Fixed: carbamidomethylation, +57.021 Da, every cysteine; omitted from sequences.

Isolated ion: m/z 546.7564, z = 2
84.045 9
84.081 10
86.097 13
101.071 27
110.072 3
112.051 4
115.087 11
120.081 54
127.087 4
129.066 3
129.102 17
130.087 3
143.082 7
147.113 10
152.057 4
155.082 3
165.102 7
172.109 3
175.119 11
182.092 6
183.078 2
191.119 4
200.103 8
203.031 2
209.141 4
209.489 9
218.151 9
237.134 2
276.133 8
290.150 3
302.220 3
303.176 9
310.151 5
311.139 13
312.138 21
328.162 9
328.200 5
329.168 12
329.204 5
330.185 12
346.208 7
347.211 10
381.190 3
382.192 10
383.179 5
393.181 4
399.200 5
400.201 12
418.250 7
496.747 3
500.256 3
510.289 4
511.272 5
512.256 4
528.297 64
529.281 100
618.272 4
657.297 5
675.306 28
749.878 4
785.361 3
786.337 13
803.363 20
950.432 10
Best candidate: AAFQENEQR - confident
Calculated mass: 1091.4996 Da
Mass error: -1.2 ppm
Matched intensity: 33%
Bond coverage: 5 of 8
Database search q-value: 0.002
Neutral mass: 1091.498 Da
Peak annotations:
84.045 9 immonium E-H2O
84.081 10 none
86.097 13 none
101.071 27 immonium Q
110.072 3 none
112.051 4 none
115.087 11 a2
120.081 54 immonium F
127.087 4 none
129.066 3 none
129.102 17 none
130.087 3 none
143.082 7 b2
147.113 10 none
152.057 4 none
155.082 3 none
165.102 7 none
172.109 3 none
175.119 11 y1
182.092 6 none
183.078 2 none
191.119 4 none
200.103 8 none
203.031 2 none
209.141 4 none
209.489 9 none
218.151 9 none
237.134 2 none
276.133 8 none
290.150 3 b3
302.220 3 none
303.176 9 y2
310.151 5 none
311.139 13 none
312.138 21 none
328.162 9 none
328.200 5 none
329.168 12 none
329.204 5 none
330.185 12 none
346.208 7 none
347.211 10 none
381.190 3 none
382.192 10 none
383.179 5 none
393.181 4 y6-H2O++
399.200 5 none
400.201 12 b4-H2O
418.250 7 none
496.747 3 none
500.256 3 none
510.289 4 none
511.272 5 none
512.256 4 none
528.297 64 none
529.281 100 none
618.272 4 none
657.297 5 y5-H2O
675.306 28 y5
749.878 4 none
785.361 3 y6-H2O
786.337 13 y6-NH3
803.363 20 y6
950.432 10 y7

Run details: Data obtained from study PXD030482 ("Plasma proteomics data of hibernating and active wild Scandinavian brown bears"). Taxon: Ursus arctos arctos. Recorded for this sample: material: blood plasma (EDTA); extract: 50K MWCO filter permeate. Proteolytic enzyme: trypsin. The instrument was Q Exactive HF, and the fragmentation method was HCD.